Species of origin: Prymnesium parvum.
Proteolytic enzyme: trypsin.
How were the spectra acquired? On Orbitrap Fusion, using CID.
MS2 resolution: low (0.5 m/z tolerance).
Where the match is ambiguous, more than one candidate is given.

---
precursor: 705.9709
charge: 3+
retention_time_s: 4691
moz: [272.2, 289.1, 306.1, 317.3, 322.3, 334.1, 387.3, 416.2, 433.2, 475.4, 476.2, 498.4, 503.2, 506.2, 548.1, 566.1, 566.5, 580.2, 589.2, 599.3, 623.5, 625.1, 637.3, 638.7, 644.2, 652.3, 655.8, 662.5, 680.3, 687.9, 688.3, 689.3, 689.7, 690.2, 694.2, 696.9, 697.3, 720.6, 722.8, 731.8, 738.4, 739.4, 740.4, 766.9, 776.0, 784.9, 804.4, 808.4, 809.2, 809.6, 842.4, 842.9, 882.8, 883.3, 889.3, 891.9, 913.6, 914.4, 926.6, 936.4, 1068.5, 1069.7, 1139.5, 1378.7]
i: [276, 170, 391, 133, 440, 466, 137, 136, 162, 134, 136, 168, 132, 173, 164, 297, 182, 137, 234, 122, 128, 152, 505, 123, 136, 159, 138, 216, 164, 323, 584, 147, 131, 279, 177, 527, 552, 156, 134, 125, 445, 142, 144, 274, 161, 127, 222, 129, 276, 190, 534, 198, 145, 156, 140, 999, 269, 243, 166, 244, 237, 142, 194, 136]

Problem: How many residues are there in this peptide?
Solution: It has 18 residues.

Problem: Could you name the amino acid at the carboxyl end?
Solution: Arginine, i.e. R.

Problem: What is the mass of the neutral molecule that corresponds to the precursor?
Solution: 2114.891 Da, obtained as 3 × (m/z − 1.00728).

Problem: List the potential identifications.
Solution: WFVDEEANKGMATAEDM[+15.9949]R, probability 99%

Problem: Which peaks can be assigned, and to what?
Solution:
a(2) 306.1
y(2) 322.3
b(2) 334.1
b(3) 433.2
b(4) or y(4)-H2O 548.1
y(4) 566.1
b(10)(2+) or y(16)-H2O(3+) 589.2
y(5) 637.3
y(17)(3+) 644.2
y(12)(2+) 655.8
b(12)(2+) 690.2
y(13)(2+) 720.6
y(6) 738.4
y(6) isotope 739.4
b(13)(2+) 740.4
b(14)-H2O(2+) 766.9
b(14)(2+) or y(14)-H2O(2+) 776.0
y(14)(2+) 784.9
y(7) 809.2
y(15)(2+) 842.4
y(16)(2+) 891.9
b(12) 1378.7

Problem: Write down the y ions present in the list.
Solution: y2, y4, y5, y6, y7, y12, y13, y14, y15, y16 and y17.

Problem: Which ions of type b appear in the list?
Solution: b2, b3, b12 and b13.

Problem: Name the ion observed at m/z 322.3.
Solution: m/z 322.3 is labelled y(2), which refers to the last 2 residues (MR), charge 1+.